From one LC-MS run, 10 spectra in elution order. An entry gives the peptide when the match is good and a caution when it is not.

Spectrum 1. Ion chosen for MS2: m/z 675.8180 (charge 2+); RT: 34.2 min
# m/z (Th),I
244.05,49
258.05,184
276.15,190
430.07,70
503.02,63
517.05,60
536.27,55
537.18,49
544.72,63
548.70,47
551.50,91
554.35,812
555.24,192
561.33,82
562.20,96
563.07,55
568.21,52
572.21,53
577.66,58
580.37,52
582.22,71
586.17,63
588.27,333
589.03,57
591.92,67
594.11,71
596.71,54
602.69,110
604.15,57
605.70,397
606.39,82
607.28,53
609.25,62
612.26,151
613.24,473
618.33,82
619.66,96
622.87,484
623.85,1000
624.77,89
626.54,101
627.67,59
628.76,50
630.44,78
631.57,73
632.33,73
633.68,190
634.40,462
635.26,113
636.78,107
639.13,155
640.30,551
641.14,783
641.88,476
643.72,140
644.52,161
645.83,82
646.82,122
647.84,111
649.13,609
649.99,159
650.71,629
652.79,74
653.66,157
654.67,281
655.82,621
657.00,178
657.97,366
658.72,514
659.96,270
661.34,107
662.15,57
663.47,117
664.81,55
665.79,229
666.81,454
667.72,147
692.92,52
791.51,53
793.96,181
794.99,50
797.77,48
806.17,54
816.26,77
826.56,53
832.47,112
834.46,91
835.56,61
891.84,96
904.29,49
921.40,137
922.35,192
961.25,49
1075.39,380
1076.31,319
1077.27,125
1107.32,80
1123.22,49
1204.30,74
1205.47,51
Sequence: AD[+57.0215]WSSLSRDEK
Confidence: 0.45
Competing matches: [+57.0215]-ADWSSLSRDEK (confidence 0.25)
These differ only in where the modification sits.
What each peak is, assuming the first:
ion	m/z
y2	276.15
y5	634.40
y7	834.46
y8	921.40
y9++	554.35
y10++	640.30
b2	244.05
b3	430.07
b4	517.05
b5	604.15
b9	1075.39
y2-H2O	258.05
b5-H2O	586.17
parent-H2O++	666.81
y5 isotope	635.26
y7 isotope	835.56
b9 isotope	1076.31

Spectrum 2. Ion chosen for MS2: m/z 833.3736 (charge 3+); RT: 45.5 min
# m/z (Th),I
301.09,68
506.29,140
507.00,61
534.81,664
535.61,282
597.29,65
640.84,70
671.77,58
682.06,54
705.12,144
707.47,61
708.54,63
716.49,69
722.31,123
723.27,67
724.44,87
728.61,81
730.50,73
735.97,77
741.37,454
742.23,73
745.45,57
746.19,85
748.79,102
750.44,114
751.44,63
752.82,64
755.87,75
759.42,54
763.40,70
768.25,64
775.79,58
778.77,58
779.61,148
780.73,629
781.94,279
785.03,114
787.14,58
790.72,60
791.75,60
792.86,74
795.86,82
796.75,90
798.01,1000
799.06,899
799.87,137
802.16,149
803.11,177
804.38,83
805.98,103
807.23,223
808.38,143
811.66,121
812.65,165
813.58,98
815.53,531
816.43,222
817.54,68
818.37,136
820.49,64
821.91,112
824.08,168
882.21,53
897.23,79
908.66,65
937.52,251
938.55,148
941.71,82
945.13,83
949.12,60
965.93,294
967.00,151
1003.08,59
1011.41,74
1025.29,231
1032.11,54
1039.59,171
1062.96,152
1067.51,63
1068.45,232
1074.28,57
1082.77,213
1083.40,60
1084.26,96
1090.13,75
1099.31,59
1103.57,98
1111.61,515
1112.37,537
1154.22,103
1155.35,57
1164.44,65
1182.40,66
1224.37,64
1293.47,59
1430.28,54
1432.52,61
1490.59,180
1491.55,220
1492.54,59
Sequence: none found

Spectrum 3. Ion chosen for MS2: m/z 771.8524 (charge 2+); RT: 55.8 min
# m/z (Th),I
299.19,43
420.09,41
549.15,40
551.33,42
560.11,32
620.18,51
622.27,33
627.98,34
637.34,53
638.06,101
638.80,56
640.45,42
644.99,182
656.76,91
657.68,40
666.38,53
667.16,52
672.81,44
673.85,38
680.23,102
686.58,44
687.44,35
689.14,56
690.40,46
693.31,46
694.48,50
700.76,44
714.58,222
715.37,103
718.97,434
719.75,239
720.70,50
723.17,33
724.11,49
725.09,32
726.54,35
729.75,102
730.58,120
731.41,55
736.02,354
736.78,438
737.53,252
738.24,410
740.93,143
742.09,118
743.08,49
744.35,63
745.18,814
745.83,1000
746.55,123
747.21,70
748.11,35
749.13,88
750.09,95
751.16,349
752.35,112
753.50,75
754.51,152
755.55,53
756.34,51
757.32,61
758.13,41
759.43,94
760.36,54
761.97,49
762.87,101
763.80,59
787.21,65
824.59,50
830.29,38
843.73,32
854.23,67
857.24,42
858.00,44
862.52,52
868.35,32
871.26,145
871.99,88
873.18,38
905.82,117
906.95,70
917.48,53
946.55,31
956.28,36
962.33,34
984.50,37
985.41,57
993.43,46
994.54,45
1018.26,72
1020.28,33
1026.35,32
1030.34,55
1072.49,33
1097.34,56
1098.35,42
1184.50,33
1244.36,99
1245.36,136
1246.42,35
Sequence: [+57.0215]-IQFNESFAEMNR
Confidence: 0.35
What each peak is:
ion	m/z
y3	420.09
y5	620.18
y10	1244.36
b2	299.19
b6-NH3	759.43
parent-H2O++	762.87
b6-NH3 isotope	760.36

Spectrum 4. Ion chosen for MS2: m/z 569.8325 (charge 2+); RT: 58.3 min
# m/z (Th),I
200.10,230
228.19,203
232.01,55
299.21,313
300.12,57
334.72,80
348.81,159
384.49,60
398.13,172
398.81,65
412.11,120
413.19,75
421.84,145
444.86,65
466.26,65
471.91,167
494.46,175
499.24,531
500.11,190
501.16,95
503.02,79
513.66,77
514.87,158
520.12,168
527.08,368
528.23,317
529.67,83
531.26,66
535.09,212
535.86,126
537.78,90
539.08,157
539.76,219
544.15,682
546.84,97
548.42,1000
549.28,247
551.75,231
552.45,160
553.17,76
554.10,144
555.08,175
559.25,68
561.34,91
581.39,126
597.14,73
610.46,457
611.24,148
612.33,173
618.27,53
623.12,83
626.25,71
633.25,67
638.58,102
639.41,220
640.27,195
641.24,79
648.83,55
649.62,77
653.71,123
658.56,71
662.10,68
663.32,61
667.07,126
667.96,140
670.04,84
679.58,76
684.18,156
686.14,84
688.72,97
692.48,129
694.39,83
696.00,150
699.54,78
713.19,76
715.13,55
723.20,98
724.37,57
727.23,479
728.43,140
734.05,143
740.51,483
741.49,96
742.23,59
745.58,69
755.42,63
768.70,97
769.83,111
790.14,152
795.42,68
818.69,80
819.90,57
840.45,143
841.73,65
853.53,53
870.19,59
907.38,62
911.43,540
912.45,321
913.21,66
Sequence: [+57.0215]-AVAIDLPGLGR
Confidence: 0.70
What each peak is:
ion	m/z
y2	232.01
y5	499.24
y6	612.33
y7	727.23
y8	840.45
y9	911.43
b2	228.19
b3	299.21
b4	412.11
b5	527.08
b9	907.38
a2	200.10
y5 isotope	500.11
y9 isotope	912.45

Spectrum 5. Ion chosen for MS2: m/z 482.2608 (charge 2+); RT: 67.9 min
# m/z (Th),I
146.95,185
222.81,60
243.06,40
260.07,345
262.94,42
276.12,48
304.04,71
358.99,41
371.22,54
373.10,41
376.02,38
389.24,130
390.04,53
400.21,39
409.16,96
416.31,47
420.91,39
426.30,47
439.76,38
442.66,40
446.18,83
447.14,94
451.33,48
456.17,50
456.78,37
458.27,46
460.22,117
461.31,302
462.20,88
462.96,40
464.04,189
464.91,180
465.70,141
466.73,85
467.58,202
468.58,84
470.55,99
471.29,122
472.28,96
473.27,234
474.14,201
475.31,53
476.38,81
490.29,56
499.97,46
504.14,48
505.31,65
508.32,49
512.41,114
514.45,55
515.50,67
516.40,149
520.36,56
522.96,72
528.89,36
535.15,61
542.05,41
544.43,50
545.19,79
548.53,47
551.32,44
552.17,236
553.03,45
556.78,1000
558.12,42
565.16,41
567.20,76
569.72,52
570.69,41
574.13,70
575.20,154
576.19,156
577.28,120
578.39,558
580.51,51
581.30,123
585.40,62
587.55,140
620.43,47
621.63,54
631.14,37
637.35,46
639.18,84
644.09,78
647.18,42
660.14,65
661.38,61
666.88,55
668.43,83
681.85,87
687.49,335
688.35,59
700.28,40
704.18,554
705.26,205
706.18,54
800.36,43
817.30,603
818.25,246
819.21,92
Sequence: [+57.0215]-FVSLAELQ
Confidence: 0.55
What each peak is:
ion	m/z
y1	146.95
y2	260.07
y3	389.24
y4	460.22
b2	304.04
b4	504.14
b5	575.20
b6	704.18
b7	817.30
y2-NH3	243.06
b3-H2O	373.10
a2	276.12
parent-H2O++	473.27
b6 isotope	705.26
b7 isotope	818.25

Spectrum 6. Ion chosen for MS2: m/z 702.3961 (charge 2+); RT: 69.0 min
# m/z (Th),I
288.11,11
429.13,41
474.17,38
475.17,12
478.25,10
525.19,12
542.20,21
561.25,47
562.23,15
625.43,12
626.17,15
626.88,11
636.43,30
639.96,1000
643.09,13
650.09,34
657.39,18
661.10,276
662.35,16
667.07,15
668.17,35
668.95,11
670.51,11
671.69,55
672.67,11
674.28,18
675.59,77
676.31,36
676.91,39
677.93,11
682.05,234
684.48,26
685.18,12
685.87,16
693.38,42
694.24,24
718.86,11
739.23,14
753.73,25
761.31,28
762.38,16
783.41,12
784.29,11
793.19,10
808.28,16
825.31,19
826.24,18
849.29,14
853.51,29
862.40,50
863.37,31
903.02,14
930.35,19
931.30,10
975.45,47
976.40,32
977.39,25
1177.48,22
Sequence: [+57.0215]-GTNVITSLSSVLR
Confidence: 0.35
What each peak is:
ion	m/z
y4	474.17
y5	561.25
y7	761.31
y8	862.40
y9	975.45
b4	429.13
b5	542.20
parent-H2O++	693.38
y4 isotope	475.17
y5 isotope	562.23
y7 isotope	762.38
y8 isotope	863.37
y9 isotope	976.40

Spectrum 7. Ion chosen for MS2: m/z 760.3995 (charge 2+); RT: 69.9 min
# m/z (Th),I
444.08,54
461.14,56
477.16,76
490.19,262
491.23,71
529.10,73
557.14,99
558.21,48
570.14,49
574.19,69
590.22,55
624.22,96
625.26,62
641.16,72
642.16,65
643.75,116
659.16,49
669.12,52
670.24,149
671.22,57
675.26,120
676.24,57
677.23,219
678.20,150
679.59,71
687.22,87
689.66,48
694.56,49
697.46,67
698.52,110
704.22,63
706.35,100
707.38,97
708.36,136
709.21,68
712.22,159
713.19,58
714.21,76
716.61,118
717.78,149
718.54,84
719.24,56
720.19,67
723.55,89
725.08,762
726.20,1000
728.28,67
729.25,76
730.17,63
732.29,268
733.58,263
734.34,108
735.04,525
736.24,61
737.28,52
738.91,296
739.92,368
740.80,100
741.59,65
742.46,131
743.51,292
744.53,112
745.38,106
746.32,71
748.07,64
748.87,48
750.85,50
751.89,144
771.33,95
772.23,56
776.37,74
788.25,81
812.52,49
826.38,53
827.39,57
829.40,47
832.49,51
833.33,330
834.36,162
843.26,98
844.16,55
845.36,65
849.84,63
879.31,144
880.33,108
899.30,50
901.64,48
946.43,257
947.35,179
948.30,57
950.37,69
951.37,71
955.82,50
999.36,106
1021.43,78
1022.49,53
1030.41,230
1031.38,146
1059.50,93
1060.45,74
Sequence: EANLAAAFGK[+57.0215]PINF
Confidence: 0.40
What each peak is:
ion	m/z
y4	490.19
y5	675.26
y6	732.29
y7	879.31
y8	950.37
y9	1021.43
b6	570.14
b7	641.16
b8	788.25
b9	845.36
b10	1030.41
b7-NH3	624.22
b9-H2O	827.39
y4 isotope	491.23
y5 isotope	676.24
y9 isotope	1022.49
b10 isotope	1031.38

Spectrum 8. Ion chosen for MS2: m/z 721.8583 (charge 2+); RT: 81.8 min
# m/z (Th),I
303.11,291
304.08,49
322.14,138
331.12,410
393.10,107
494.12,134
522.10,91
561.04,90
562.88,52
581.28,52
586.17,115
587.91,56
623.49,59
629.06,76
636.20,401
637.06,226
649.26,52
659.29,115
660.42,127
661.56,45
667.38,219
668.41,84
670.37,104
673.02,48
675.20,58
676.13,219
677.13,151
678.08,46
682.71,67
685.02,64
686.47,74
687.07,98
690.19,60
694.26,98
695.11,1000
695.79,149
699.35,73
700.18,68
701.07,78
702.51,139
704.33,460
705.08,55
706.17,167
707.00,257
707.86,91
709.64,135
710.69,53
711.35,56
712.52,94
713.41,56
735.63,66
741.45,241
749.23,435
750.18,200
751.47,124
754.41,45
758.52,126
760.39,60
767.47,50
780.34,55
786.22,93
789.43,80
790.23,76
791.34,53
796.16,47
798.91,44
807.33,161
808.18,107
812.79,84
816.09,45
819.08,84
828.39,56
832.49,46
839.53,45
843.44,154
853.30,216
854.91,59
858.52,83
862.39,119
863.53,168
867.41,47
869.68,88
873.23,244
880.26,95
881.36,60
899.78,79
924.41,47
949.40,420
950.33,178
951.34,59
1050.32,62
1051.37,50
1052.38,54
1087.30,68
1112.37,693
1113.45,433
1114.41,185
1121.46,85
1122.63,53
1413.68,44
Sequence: [+57.0215]-C[+57.0215]LYSLINEAFR
Confidence: 0.70
What each peak is:
ion	m/z
y2	322.14
y3	393.10
y4	522.10
y5	636.20
y6	749.23
y7	862.39
y8	949.40
y9	1112.37
b2	331.12
b3	494.12
b4	581.28
b5	694.26
b6	807.33
b8	1050.32
b9	1121.46
b5-H2O	676.13
a2	303.11
y6 isotope	750.18
b6 isotope	808.18
y8 isotope	950.33
b8 isotope	1051.37
y9 isotope	1113.45
b9 isotope	1122.63

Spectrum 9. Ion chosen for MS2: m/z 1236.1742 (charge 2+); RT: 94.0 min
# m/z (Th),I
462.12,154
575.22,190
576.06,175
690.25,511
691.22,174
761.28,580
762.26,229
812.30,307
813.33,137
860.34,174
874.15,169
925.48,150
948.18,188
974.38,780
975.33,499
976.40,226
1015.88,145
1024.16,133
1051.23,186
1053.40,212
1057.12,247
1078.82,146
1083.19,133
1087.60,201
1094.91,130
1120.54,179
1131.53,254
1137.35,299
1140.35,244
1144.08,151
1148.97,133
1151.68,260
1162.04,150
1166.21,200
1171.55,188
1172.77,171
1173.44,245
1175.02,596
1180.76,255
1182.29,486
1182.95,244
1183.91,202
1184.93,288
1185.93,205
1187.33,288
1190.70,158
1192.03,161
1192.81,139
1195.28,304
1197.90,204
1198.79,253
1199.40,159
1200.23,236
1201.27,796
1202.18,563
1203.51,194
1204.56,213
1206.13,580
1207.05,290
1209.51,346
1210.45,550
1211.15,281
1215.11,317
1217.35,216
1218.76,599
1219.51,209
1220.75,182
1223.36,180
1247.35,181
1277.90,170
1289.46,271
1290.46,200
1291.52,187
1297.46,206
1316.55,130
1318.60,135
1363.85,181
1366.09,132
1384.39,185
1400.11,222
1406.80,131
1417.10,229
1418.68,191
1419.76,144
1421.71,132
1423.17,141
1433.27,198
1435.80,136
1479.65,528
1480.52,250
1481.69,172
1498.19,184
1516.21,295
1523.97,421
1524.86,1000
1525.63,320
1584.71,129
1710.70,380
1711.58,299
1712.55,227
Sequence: [+57.0215]-IISLSQLLQEDSLNVADLSSLR
Confidence: 0.75
What each peak is:
ion	m/z
y4	462.12
y5	575.22
y6	690.25
y7	761.28
y8	860.34
y9	974.38
y10	1087.60
y12	1289.46
y13	1418.68
y19++	1051.23
b7	812.30
b8	925.48
b9	1053.40
b10	1182.29
b11	1297.46
b15	1710.70
b13-H2O	1479.65
y6 isotope	691.22
y7 isotope	762.26
b7 isotope	813.33
y9 isotope	975.33
y12 isotope	1290.46
y13 isotope	1419.76
b13-H2O isotope	1480.52
b15 isotope	1711.58

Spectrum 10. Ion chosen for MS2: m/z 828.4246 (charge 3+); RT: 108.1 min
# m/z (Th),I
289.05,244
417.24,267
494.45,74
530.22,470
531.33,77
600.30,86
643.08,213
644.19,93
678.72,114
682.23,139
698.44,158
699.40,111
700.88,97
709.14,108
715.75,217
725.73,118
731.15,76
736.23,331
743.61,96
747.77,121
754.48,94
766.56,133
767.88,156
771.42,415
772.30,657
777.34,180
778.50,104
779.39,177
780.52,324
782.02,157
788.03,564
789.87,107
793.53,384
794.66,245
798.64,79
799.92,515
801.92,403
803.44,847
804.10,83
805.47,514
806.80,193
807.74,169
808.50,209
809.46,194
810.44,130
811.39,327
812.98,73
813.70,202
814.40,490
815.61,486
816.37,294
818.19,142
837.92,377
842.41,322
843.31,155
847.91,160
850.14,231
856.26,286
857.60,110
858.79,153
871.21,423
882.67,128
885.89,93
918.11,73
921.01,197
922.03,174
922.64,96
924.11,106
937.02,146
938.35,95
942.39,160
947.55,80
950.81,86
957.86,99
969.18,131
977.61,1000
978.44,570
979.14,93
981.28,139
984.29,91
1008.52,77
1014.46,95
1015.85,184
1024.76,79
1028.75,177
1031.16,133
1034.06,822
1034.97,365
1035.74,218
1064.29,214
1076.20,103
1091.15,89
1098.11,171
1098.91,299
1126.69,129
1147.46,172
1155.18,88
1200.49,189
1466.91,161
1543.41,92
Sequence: NWLLFAC[+57.0215]HVTNE[+57.0215]VAQLIQGGR
Confidence: 0.30
Competing matches: NWLLFAC[+57.0215]H[+57.0215]VTNEVAQLIQGGR (confidence 0.30); [+57.0215]-NWLLFAC[+57.0215]HVTNEVAQLIQGGR (confidence 0.15)
These differ only in where the modification sits.
What each peak is, assuming the first:
ion	m/z
y3	289.05
y4	417.24
y5	530.22
y7	771.42
y8	842.41
y14++	789.87
y17++	979.14
b11++	678.72
b12++	772.30
b15++	921.01
b16++	977.61
b17++	1034.06
b18++	1098.11
b19++	1126.69
b20++	1155.18
y7-NH3	754.48
y5 isotope	531.33
y8 isotope	843.31

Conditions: The digest was prepared with trypsin. Fragmentation was done with CID. Fragment m/z values are accurate only to about 0.5.